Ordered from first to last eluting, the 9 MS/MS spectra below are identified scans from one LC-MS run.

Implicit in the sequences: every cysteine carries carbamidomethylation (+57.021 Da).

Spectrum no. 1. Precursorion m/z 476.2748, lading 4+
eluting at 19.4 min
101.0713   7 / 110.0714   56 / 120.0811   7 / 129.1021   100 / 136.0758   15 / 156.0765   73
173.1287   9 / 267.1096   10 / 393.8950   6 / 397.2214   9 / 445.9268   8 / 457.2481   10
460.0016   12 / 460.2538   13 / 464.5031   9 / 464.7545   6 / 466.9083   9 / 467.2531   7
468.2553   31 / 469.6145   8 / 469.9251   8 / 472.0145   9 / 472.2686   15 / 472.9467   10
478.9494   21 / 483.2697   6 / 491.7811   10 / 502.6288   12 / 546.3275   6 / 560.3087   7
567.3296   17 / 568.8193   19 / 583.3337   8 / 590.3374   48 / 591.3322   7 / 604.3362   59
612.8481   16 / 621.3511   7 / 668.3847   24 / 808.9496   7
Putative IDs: {"RGEAGKRQVPGAKVALQH": 0.90}
Mass error: -0.3 ppm; Peptide ends: one end was not made by the enzyme
Fragment matches: Q immonium (101.0713), H immonium (110.0714), y1 (156.0765), y2-NH3 (267.1096), y3 (397.2214), b13³⁺ (445.9268), y4 (468.2553), parent-NH3⁴⁺ (472.0145), parent-NH3⁴⁺ isotope (472.2686), b14³⁺ (478.9494), b9-NH3²⁺ (483.2697), b9²⁺ (491.7811), b15³⁺ (502.6288), b11-NH3²⁺ (560.3087), y5 (567.3296), b11²⁺ (568.8193), b12²⁺ (604.3362), b13²⁺ (668.3847)

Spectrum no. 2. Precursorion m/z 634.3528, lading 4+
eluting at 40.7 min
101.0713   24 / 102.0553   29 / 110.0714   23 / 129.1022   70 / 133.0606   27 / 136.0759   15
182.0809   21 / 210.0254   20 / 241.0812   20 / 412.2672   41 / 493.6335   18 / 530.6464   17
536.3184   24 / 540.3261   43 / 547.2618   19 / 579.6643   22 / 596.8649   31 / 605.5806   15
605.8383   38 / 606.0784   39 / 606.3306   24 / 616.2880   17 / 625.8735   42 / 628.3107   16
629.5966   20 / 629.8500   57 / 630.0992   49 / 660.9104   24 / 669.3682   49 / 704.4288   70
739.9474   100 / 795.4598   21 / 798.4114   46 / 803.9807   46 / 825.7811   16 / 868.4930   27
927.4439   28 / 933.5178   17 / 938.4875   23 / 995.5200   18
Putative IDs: {"RAALQEEEQASKQINPKRPRAL picked at isotope +1": 0.90}
Fragment matches: Q immonium (101.0713), E immonium (102.0553), b4 (412.2672), y13³⁺ (493.6335), y14³⁺ (536.3184), b5 (540.3261), y10²⁺ (596.8649), parent-H2O⁴⁺ (629.5966), parent-NH3⁴⁺ (629.8500), parent-NH3⁴⁺ isotope (630.0992), y11²⁺ (660.9104), b6 (669.3682), y12²⁺ (704.4288), y13²⁺ (739.9474), y14-NH3²⁺ (795.4598), b7 (798.4114), y14²⁺ (803.9807), y15²⁺ (868.4930), b8 (927.4439)

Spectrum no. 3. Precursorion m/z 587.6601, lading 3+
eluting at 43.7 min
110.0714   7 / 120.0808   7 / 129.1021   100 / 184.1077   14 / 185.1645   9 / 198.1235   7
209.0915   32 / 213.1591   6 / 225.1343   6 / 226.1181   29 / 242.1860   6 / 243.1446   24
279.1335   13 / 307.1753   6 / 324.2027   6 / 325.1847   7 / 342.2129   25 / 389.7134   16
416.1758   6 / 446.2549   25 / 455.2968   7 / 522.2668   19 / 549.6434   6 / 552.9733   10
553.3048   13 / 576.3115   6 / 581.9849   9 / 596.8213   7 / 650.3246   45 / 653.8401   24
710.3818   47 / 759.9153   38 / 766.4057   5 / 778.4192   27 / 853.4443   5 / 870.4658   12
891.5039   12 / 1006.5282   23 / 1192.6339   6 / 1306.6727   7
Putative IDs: {"NKVINSVDIKQSRPY": 0.99}
Mass error: +0.2 ppm; Peptide ends: one end was not made by the enzyme
Fragment matches: int. VI-CO (185.1645), int. VI (213.1591), b2-H2O (225.1343), b2-NH3 (226.1181), int. IK (242.1860), b2 (243.1446), y2 (279.1335), b3-H2O (324.2027), b3-NH3 (325.1847), b3 (342.2129), y6²⁺ (389.7134), int. NSVD (416.1758), y7²⁺ (446.2549), b4 (455.2968), y4 (522.2668), y14³⁺ (549.6434), y9²⁺ (553.3048), parent-NH3³⁺ (581.9849), y10²⁺ (596.8213), y5 (650.3246), y11²⁺ (653.8401), y12²⁺ (710.3818), y13²⁺ (759.9153), y6 (778.4192), b8-NH3 (853.4443), b8 (870.4658), y7 (891.5039), y8 (1006.5282), y10 (1192.6339), y11 (1306.6727)

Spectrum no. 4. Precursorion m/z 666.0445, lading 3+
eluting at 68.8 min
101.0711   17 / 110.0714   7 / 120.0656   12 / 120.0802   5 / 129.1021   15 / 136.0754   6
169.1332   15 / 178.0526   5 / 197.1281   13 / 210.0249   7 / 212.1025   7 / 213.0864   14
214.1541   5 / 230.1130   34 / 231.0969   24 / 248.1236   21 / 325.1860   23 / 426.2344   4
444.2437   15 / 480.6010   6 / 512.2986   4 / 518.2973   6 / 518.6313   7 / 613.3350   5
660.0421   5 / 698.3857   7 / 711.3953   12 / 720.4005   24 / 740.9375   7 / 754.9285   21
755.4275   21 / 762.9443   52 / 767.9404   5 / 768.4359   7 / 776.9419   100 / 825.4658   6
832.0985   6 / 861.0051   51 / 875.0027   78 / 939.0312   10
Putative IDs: {"RKLLEGEENRITIPVQT": 0.90}
Mass error: +0.2 ppm; Peptide ends: one end was not made by the enzyme
Fragment matches: Q immonium (101.0711), y1 (120.0656), int. PV-CO (169.1332), int. PV (197.1281), y2-H2O (230.1130), y2-NH3 (231.0969), y2 (248.1236), int. PVQ (325.1860), y4-H2O (426.2344), y4 (444.2437), y9-H2O²⁺ (512.2986), b10²⁺ (613.3350), parent-H2O³⁺ (660.0421), b12-H2O²⁺ (711.3953), b12²⁺ (720.4005), b13-H2O²⁺ (767.9404), b13-NH3²⁺ (768.4359), b13²⁺ (776.9419), b14²⁺ (825.4658), b15²⁺ (875.0027), b16²⁺ (939.0312)

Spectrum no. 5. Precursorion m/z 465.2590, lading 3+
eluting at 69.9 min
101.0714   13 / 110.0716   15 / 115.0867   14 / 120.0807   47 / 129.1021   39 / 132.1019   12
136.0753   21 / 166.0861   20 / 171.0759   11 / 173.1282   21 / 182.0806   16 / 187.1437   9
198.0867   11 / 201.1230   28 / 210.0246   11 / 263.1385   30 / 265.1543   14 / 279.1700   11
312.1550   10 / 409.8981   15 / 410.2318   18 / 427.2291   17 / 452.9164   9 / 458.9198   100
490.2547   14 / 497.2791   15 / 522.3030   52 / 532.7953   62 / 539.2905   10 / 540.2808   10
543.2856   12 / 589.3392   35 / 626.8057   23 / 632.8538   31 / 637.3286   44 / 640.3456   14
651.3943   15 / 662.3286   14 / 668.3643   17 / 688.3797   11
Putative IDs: {"QSIARTVDSRLF picked at isotope +1": 0.99}
Fragment matches: a1 (101.0714), F immonium (120.0807), y1 (166.0861), int. SI-CO (173.1282), b2-H2O (198.0867), int. SI (201.1230), y2 (279.1700), b3-NH3 (312.1550), b8-H2O²⁺ (427.2291), parent-H2O³⁺ (458.9198), y8²⁺ (497.2791), y4 (522.3030), y9²⁺ (532.7953), b5-NH3 (539.2905), y10²⁺ (589.3392), y11²⁺ (632.8538), y5 (637.3286), b6-NH3 (640.3456)

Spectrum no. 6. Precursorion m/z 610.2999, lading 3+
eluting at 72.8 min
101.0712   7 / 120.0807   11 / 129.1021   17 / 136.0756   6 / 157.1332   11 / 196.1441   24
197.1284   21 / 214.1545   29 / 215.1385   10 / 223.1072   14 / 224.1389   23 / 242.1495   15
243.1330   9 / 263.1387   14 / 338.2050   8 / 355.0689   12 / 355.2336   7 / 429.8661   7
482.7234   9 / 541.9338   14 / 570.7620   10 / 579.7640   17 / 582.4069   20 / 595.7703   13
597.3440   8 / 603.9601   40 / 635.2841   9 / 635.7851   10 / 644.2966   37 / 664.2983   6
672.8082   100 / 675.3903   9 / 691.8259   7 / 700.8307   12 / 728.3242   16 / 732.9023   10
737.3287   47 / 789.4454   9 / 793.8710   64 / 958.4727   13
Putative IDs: {"QLLEGPPESMGRGRDW picked at isotope +1": 0.90}
Fragment matches: a1 (101.0712), a2 (214.1545), int. LE-CO (215.1385), b2-H2O (224.1389), b2 (242.1495), int. LE (243.1330), b3-NH3 (338.2050), b3 (355.2336), y8²⁺ (482.7234), y10²⁺ (595.7703), parent-H2O³⁺ (603.9601), y11-NH3²⁺ (635.7851), y11²⁺ (644.2966), y12-NH3²⁺ (664.2983), y12²⁺ (672.8082), y13-H2O²⁺ (728.3242), y13²⁺ (737.3287), y14²⁺ (793.8710)

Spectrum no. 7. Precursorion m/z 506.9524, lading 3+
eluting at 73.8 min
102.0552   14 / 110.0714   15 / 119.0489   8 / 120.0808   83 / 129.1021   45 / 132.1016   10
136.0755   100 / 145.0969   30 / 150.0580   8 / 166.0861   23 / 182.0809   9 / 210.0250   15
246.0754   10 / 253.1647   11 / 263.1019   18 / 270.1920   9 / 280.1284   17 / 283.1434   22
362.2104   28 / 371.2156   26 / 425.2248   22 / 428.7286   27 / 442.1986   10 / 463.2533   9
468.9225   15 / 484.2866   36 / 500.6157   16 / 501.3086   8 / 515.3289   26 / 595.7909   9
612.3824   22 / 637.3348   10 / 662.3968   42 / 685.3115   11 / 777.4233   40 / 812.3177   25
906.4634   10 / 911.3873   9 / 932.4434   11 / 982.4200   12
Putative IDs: {"LRVDKEDFNRIL picked at isotope +1": 0.99}
Fragment matches: E immonium (102.0552), F immonium (120.0808), y1 (132.1016), b2-NH3 (253.1647), int. DF (263.1019), b2 (270.1920), b6-H2O²⁺ (362.2104), b6²⁺ (371.2156), b7²⁺ (428.7286), y11³⁺ (468.9225), b4 (484.2866), parent-H2O³⁺ (500.6157), y4 (515.3289), b5 (612.3824), b10²⁺ (637.3348), y5 (662.3968), y6 (777.4233), y7 (906.4634)

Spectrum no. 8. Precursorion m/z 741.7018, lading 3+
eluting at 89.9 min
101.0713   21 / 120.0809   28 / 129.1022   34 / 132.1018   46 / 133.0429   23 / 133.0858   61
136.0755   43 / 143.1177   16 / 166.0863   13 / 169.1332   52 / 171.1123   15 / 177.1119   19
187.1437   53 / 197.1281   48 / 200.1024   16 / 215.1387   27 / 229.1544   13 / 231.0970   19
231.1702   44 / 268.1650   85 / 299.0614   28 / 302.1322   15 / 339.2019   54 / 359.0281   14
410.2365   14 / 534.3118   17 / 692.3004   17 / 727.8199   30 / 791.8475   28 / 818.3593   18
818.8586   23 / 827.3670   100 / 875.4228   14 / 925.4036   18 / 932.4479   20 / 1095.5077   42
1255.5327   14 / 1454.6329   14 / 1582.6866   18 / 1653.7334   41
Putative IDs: {"TIYRPDEGYCQAQAPVAAVL picked at isotope +1": 0.99}
Fragment matches: Q immonium (101.0713), y1 (132.1018), C(cam) immonium (133.0429), Y immonium (136.0755), int. VA-CO (143.1177), int. VA (171.1123), a2 (187.1437), b2-H2O (197.1281), int. QA (200.1024), b2 (215.1387), y2 (231.1702), int. APV (268.1650), int. APVA (339.2019), b11²⁺ (692.3004), b12²⁺ (727.8199), b13²⁺ (791.8475), b14-H2O²⁺ (818.3593), b14-NH3²⁺ (818.8586), b14²⁺ (827.3670), b7 (875.4228), b8 (932.4479), b9 (1095.5077), b10 (1255.5327), b12 (1454.6329), b13 (1582.6866), b14 (1653.7334)

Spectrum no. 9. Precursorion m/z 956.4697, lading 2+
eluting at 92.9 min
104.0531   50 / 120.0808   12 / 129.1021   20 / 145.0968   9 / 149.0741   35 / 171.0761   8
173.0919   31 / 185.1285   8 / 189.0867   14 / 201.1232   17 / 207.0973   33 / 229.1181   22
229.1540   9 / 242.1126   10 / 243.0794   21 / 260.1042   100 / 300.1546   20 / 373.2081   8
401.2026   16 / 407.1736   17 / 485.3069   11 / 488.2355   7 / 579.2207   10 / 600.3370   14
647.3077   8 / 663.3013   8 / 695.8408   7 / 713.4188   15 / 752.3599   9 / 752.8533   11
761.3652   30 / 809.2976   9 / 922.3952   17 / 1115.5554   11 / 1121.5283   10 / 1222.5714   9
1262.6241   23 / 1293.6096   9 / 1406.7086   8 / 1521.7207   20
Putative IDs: {"MQFGDTEIKATAIDIATS": 0.99}
Mass error: -2.5 ppm; Peptide ends: one end was not made by the enzyme
Fragment matches: M immonium (104.0531), F immonium (120.0808), int. AT-CO (145.0968), int. AT (173.0919), int. AI (185.1285), y2-H2O (189.0867), int. ID-CO (201.1232), y2 (207.0973), int. ID (229.1181), b2-NH3 (243.0794), b2 (260.1042), int. AID (300.1546), y4-H2O (373.2081), int. TAID (401.2026), b3 (407.1736), y5-H2O (488.2355), b5 (579.2207), b12²⁺ (647.3077), b14-H2O²⁺ (752.3599), b14-NH3²⁺ (752.8533), b14²⁺ (761.3652), b8 (922.3952), b10 (1121.5283), b11 (1222.5714), b12 (1293.6096), b13 (1406.7086), b14 (1521.7207)

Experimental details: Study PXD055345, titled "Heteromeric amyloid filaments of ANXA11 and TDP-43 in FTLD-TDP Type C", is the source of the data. organism=Homo sapiens. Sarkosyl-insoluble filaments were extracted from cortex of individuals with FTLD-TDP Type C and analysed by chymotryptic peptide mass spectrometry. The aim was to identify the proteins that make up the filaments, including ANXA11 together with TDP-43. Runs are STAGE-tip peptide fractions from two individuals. Experimental condition: material: prefrontal cortex, sarkosyl-insoluble filament extract; clinical group: FTLD-TDP type C; extract: sarkosyl-insoluble, chymotrypsin digest; fraction: 4. Proteins were cut into peptides with chymotrypsin. Instrument and fragmentation method: Q Exactive Plus, HCD.